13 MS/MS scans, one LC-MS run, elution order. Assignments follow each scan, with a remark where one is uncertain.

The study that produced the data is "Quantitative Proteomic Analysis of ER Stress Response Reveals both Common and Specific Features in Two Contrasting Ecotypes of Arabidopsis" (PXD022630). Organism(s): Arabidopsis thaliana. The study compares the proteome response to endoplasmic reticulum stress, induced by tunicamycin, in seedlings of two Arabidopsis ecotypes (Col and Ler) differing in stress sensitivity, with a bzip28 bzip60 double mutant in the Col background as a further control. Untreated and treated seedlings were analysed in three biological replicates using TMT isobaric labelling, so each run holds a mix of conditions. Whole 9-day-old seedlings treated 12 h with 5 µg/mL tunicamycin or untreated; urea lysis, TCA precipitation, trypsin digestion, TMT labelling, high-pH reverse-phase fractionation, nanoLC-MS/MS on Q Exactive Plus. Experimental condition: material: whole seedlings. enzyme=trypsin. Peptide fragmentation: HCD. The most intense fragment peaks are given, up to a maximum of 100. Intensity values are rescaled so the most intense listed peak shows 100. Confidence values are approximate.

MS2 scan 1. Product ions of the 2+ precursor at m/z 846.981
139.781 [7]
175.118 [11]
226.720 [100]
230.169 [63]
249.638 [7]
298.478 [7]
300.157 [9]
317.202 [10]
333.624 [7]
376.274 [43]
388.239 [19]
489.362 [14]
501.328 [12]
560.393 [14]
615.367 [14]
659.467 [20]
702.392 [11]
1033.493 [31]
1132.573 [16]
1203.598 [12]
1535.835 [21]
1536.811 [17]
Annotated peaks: 230.169: cleaved tag; 317.202: b1; 376.274: y1; 388.239: b2; 489.362: y2; 501.328: b3; 560.393: y3; 615.367: b4; 659.467: y4; 702.392: b5; 1033.493: b8; 1132.573: b9; 1203.598: b10
Possible peptides:
* (tmt)-SALNSSEDVALK(tmt) selected as M+1, 99%

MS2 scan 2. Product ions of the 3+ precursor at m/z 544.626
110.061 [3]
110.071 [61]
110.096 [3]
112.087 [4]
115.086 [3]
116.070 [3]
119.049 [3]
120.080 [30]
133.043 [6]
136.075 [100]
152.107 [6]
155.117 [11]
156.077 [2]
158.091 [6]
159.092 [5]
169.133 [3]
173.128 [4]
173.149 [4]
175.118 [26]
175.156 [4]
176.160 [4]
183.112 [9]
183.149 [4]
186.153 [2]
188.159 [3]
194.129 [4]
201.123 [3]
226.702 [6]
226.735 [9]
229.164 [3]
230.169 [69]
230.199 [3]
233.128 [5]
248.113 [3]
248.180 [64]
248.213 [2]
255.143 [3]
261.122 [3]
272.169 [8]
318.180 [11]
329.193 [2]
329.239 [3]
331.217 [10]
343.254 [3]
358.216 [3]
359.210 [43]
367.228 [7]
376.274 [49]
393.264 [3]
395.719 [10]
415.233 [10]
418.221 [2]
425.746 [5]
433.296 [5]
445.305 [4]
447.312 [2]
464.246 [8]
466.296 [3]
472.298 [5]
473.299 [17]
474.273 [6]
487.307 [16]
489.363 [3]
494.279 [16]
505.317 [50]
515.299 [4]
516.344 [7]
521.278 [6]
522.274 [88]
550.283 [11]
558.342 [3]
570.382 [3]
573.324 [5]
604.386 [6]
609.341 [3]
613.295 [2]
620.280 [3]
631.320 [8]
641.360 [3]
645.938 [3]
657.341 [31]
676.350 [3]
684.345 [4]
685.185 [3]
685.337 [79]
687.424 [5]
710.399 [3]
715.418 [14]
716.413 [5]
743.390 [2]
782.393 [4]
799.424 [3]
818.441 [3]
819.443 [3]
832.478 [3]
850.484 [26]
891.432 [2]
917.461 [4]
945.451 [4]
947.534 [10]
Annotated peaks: 136.075: Y immonium; 155.117: int T(-h2o)V-CO; 183.112: int T(-h2o)V; 230.169: cleaved tag; 233.128: int YP-CO; 261.122: int YP; 331.217: a1; 359.210: b1; 376.274: y1; 425.746: y5++; 474.273: y6++; 487.307: y2-H2O; 494.279: a2; 505.317: y2; 522.274: b2; 604.386: y3; 657.341: a3; 685.337: b3; 687.424: y4; 782.393: b4; 832.478: y5-H2O; 850.484: y5; 917.461: a5; 945.451: b5; 947.534: y6
Possible peptides:
* (tmt)-EYYPYT(-h2o)VEK(tmt), 90%

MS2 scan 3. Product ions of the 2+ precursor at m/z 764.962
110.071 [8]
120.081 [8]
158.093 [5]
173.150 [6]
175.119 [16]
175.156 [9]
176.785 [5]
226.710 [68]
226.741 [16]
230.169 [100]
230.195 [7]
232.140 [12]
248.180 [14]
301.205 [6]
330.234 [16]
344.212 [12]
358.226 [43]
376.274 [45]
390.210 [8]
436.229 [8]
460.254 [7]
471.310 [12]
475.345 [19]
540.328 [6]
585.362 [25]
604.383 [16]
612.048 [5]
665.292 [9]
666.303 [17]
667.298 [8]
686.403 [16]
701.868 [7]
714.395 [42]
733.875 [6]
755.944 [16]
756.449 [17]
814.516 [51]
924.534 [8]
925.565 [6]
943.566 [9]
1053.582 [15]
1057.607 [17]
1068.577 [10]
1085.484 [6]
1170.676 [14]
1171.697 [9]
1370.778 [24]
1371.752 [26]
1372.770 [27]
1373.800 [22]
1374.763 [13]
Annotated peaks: 230.169: cleaved tag; 330.234: a1; 358.226: b1; 376.274: y1; 471.310: b2; 475.345: y2; 585.362: b3; 604.383: y3; 686.403: a4; 714.395: b4; 755.944: precursor-NH3++; 756.449: precursor-NH3++ iso1; 814.516: y5; 924.534: b6; 925.565: y6-H2O; 943.566: y6; 1053.582: b7; 1057.607: y7; 1170.676: y8; 1171.697: y8 iso1
Possible peptides:
* (tmt)-QLNEPIEVK(tmt) selected as M+1, 99%

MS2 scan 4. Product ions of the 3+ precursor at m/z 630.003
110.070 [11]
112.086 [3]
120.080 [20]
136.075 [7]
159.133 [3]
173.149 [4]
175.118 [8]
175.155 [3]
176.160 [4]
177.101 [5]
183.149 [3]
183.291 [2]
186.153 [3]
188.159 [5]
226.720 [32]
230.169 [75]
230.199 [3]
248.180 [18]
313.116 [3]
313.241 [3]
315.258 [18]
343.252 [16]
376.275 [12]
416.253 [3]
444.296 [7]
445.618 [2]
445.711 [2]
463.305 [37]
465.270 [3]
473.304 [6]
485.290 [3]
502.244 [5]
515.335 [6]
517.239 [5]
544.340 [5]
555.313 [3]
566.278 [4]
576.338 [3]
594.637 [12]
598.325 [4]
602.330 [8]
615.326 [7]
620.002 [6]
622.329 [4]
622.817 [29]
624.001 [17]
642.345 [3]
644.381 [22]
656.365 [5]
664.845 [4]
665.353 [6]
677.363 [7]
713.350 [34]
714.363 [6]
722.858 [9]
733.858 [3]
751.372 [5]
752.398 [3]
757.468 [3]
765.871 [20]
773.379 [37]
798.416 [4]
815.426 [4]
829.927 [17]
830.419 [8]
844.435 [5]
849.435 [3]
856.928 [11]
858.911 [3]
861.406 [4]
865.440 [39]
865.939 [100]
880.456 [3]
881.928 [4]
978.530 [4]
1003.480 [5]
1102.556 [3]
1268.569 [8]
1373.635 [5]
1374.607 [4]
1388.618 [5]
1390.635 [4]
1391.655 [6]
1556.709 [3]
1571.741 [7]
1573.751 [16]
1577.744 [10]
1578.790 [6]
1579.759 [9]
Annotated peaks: nothing assigned
Possible peptides: unknown

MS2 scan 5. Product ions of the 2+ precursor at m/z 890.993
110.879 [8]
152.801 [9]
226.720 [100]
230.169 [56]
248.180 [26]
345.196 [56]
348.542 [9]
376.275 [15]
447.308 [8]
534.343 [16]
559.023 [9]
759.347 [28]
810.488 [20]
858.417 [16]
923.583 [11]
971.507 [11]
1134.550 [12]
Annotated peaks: 230.169: cleaved tag; 345.196: b1; 376.275: y1; 447.308: y2; 534.343: y3; 759.347: b5; 810.488: y5; 858.417: b6; 923.583: y6; 971.507: b7; 1134.550: b8
Possible peptides:
* (tmt)-N(deam)GNQDVIYLSAK(tmt), 50%
* (tmt)-N(deam)GNQDVLYLSAK(tmt), 50%
Leucine and isoleucine cannot be told apart here.

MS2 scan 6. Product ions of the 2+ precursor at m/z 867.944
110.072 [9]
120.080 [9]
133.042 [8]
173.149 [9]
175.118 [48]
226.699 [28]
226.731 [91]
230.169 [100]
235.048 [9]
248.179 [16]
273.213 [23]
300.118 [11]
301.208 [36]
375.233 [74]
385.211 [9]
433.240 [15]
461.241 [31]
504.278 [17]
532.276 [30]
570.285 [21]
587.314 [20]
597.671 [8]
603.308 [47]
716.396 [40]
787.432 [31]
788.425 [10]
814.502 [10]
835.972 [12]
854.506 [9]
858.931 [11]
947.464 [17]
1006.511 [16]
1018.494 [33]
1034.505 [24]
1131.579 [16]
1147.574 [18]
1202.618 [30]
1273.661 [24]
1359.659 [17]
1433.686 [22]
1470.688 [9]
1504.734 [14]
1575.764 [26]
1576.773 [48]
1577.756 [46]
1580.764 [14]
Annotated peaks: 133.042: C(cam) immonium; 175.118: y1; 230.169: cleaved tag; 273.213: a1; 300.118: int PDS; 301.208: b1; 375.233: y3; 433.240: a2; 461.241: b2; 504.278: a3; 532.276: b3; 570.285: y5-NH3; 587.314: y5; 603.308: b4; 716.396: b5; 787.432: b6; 788.425: b6 iso1; 858.931: precursor-NH3++; 947.464: y8; 1006.511: a8; 1018.494: y9; 1034.505: b8; 1131.579: y10; 1147.574: b9; 1202.618: y11; 1273.661: y12; 1359.659: b11; 1433.686: y13
Possible peptides:
* (tmt)-AC(cam)AALASC(cam)LPDSLR selected as M+1, 99%

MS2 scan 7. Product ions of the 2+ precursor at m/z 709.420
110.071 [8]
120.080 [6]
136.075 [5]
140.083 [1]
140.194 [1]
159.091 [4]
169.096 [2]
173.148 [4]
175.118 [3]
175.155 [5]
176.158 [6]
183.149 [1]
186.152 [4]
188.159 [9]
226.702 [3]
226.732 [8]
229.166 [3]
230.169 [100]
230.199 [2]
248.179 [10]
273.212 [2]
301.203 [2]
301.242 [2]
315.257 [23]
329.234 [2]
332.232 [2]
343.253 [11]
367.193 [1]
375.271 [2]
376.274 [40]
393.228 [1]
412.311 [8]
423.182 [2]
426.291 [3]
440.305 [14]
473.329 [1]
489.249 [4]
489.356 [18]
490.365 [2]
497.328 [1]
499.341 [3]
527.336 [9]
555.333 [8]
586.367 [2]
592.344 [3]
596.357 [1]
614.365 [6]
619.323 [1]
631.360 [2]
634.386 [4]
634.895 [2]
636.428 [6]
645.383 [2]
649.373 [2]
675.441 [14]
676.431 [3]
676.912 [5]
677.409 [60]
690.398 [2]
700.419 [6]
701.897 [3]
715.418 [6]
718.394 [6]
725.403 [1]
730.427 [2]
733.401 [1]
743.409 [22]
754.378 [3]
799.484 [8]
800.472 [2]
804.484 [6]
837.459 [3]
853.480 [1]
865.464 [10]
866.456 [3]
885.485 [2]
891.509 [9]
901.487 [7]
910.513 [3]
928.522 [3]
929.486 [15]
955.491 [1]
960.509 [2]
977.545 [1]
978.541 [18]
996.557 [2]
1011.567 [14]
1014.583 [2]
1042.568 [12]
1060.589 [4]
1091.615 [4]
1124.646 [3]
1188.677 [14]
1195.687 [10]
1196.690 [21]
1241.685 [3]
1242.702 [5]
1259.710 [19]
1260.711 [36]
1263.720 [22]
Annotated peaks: 159.091: W immonium; 230.169: cleaved tag; 376.274: y1; 412.311: a2; 440.305: b2; 489.356: y2; 490.365: y2 iso1; 499.341: a3; 527.336: b3; 586.367: a4; 596.357: b4-H2O; 614.365: b4; 675.441: y3; 700.419: precursor-H2O++; 715.418: a5; 725.403: b5-H2O; 743.409: b5; 804.484: y4; 891.509: y5; 901.487: a6; 929.486: b6; 978.541: y6; 1014.583: a7; 1042.568: b7; 1091.615: y7
Possible peptides:
* (tmt)-PLSSEWLK(tmt), 99%

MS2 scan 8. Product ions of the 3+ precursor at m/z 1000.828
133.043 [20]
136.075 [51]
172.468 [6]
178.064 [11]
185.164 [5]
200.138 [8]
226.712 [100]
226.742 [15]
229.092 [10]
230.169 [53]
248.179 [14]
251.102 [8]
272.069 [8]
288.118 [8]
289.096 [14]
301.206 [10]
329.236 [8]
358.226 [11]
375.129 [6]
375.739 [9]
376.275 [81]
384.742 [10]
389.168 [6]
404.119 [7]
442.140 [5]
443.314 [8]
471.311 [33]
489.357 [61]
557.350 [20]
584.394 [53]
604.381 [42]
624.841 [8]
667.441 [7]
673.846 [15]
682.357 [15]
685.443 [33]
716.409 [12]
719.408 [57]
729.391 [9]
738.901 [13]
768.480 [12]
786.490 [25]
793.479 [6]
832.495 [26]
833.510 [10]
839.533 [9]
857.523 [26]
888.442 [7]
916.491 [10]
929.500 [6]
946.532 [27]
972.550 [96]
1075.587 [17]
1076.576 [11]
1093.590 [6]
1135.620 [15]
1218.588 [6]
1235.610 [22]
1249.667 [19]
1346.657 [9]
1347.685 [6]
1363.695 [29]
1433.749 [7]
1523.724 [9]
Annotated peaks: 133.043: C(cam) immonium; 136.075: Y immonium; 229.092: int NN; 230.169: cleaved tag; 288.118: int TAD; 289.096: int C(cam)Q; 301.206: b1; 358.226: b2; 376.275: y1; 389.168: int TTAD; 404.119: int C(cam)EN; 443.314: a3; 471.311: b3; 489.357: y2; 584.394: b4; 604.381: y3; 667.441: b5-H2O; 685.443: b5; 719.408: y4; 768.480: b6-H2O; 786.490: b6; 832.495: y5; 833.510: y5 iso1; 839.533: b7-H2O; 857.523: b7; 929.500: y6-NH3; 946.532: y6; 972.550: b8; 1075.587: y7; 1076.576: y7 iso1; 1135.620: b9; 1218.588: y8-NH3; 1235.610: y8; 1249.667: b10; 1346.657: b11-NH3; 1363.695: b11; 1523.724: y10
Possible peptides:
* (tmt)-AGLLTTADYNNLC(cam)QC(cam)ENLDDIK(tmt) selected as M+1, 50%
* (tmt)-AGLLTTADYNNLC(cam)Q(deam)C(cam)ENLDDIK(tmt), 45%
The extra dalton could be deamidation or an isotope peak.

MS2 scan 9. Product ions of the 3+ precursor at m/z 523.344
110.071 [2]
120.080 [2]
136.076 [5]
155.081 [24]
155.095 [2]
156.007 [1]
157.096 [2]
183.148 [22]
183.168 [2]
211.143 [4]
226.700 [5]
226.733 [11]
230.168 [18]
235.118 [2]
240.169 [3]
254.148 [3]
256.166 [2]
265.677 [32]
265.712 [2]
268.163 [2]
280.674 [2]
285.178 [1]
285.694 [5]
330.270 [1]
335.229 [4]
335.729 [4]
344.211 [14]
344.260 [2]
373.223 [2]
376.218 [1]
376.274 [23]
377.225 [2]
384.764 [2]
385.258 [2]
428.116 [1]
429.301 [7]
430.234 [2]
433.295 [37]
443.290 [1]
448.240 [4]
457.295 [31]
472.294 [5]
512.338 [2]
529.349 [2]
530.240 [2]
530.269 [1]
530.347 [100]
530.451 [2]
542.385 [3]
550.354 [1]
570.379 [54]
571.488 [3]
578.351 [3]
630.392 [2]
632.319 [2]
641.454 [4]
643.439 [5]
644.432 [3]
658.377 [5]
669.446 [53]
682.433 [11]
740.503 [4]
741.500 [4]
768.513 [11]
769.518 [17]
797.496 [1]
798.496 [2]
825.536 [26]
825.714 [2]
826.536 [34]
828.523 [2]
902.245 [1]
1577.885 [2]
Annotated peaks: 155.081: int GP; 230.168: cleaved tag; 254.148: int GPV; 265.677: y3++; 268.163: int IGP; 344.211: b1; 376.274: y1; 429.301: a2; 433.295: y2; 457.295: b2; 512.338: y3-H2O; 530.347: y3; 542.385: a3; 570.379: b3; 641.454: a4; 669.446: b4
Possible peptides:
* (tmt)-NILVIGPVPGK(tmt) selected as M+3, 99%

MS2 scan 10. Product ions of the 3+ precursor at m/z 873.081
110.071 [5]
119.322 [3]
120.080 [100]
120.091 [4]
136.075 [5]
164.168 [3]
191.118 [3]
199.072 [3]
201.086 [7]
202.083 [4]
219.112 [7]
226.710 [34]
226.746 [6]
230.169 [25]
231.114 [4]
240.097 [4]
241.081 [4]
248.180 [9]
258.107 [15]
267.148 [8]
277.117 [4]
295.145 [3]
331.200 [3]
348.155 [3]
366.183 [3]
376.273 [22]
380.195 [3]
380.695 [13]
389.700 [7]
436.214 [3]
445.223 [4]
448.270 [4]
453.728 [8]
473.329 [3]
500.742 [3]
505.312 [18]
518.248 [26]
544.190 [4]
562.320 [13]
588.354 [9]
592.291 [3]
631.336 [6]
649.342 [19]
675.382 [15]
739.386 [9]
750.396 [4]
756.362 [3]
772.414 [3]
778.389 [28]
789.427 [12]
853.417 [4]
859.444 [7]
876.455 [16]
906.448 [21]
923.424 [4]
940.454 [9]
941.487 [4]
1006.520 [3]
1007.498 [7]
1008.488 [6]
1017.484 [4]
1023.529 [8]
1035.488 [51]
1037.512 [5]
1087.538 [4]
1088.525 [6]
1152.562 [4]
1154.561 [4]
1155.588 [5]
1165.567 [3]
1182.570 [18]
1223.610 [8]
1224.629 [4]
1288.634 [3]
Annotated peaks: 120.080: F immonium; 191.118: int FA-CO; 201.086: int AE; 202.083: int SN; 219.112: int FA; 230.169: cleaved tag; 240.097: int EQ-H2O; 258.107: int EQ; 267.148: int FF-CO; 277.117: int EF; 295.145: int FF; 348.155: int FAE; 366.183: int FFA; 376.273: y1; 448.270: b2; 505.312: b3; 562.320: b4; 588.354: y3-CH4SO; 631.336: b5-H2O; 649.342: b5; 675.382: y4-CH4SO; 739.386: y4; 750.396: a6; 778.389: b6; 789.427: y5-CH4SO; 853.417: y5; 876.455: y6-CH4SO; 906.448: b7; 923.424: y6-NH3; 940.454: y6; 1007.498: a8; 1008.488: a8 iso1; 1017.484: b8-H2O; 1023.529: y7-CH4SO; 1035.488: b8; 1087.538: y7; 1088.525: y7 iso1; 1152.562: y8-CH4SO; 1154.561: a9; 1165.567: b9-NH3; 1182.570: b9; 1223.610: y9-CH4SO; 1224.629: y9-CH4SO iso1
Possible peptides:
* (tmt)-FAGGSEQEFFAEFSNSM(ox)EK(tmt) selected as M+1, 99%

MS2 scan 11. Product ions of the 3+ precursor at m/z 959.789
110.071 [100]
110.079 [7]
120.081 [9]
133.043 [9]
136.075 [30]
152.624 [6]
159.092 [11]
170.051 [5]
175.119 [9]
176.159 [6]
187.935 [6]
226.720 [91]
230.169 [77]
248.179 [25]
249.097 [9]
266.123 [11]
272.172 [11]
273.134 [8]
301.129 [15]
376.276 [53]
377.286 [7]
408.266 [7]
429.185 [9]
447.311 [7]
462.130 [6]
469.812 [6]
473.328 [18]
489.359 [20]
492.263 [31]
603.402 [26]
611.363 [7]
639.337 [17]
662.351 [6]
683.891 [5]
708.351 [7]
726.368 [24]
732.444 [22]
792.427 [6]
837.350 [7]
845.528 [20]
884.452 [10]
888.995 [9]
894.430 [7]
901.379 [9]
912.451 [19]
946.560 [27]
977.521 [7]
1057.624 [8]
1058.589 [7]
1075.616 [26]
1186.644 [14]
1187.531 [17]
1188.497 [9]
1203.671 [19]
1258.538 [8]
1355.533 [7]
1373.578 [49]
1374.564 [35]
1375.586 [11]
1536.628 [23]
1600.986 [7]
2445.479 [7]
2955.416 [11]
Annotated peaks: 110.071: H immonium; 120.081: F immonium; 133.043: C(cam) immonium; 136.075: Y immonium; 159.092: W immonium; 230.169: cleaved tag; 266.123: int HQ; 273.134: int YH-CO; 301.129: int YH; 376.276: y1; 377.286: y1 iso1; 429.185: int YHQ; 462.130: int C(cam)DAD; 489.359: y2; 492.263: b2; 603.402: y3; 639.337: b3; 662.351: y9-NH3++; 708.351: b4-H2O; 726.368: b4; 732.444: y4; 837.350: b11++; 845.528: y5; 884.452: a5; 894.430: b5-H2O; 901.379: b12++; 912.451: b5; 946.560: y6; 1057.624: y7-H2O; 1058.589: y7-NH3; 1075.616: y7; 1186.644: y8-NH3; 1203.671: y8; 1258.538: b8; 1355.533: b9-H2O; 1373.578: b9; 1374.564: b9 iso1; 1375.586: b9 iso2; 1536.628: b10
Possible peptides:
* (tmt)-FDFSWC(cam)DADYHQETLENLK(tmt) selected as M+1, 99%

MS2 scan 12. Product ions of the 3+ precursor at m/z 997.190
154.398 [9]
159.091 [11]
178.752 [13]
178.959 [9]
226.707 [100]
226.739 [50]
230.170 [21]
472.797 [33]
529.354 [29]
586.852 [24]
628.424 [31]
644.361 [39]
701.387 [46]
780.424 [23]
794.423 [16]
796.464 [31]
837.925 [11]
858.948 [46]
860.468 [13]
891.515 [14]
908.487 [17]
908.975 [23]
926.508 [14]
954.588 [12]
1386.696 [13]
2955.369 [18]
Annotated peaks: 159.091: W immonium; 230.170: cleaved tag; 472.797: b4++; 586.852: b6++; 644.361: b7++; 701.387: b8++; 794.423: b9++; 796.464: y7-CH4SO; 858.948: b10++; 860.468: y7; 908.487: b11++; 908.975: b11++ iso1
Possible peptides:
* (tmt)-LK(tmt)EDLDDNWEVLAEPIQTVM(ox)R selected as M+1, 75%
* (tmt)-LK(tmt)EDLDDNWEVLAEPIQ(deam)TVM(ox)R, 15%
The extra dalton could be deamidation or an isotope peak.

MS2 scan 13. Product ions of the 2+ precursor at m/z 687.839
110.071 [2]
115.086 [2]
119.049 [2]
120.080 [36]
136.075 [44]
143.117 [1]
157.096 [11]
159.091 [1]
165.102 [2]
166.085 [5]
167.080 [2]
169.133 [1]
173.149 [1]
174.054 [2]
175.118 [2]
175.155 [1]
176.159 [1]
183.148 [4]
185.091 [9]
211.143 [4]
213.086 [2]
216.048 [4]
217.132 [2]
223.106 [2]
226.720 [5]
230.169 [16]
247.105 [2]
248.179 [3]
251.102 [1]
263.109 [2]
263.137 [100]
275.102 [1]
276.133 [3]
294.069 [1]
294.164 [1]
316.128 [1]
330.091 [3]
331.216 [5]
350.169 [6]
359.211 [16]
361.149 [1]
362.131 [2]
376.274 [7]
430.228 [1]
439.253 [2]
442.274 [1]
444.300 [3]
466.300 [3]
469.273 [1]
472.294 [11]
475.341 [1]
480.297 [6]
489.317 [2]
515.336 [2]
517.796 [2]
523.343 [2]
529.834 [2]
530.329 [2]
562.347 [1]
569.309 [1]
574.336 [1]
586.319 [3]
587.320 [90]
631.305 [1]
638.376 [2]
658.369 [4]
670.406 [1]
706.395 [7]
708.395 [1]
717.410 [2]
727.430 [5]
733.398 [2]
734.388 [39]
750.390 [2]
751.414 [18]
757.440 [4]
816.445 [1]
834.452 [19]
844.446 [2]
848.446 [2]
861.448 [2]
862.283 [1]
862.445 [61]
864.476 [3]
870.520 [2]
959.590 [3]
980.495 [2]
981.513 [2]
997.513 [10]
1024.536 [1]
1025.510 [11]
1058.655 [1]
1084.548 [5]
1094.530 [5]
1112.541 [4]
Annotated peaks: 120.080: F immonium; 136.075: Y immonium; 157.096: int SP-CO; 166.085: y1; 167.080: int SP-H2O; 185.091: int SP; 223.106: int YS-CO; 230.169: cleaved tag; 251.102: int YS; 263.137: y2; 276.133: int FQ; 331.216: a1; 350.169: y3; 359.211: b1; 444.300: a2; 472.294: b2; 569.309: b3-H2O; 587.320: b3; 706.395: a4; 734.388: b4; 834.452: a5; 862.445: b5; 997.513: a6; 1025.510: b6; 1084.548: a7; 1094.530: b7-H2O; 1112.541: b7
Possible peptides:
* (tmt)-ELDFQYSPF, 99%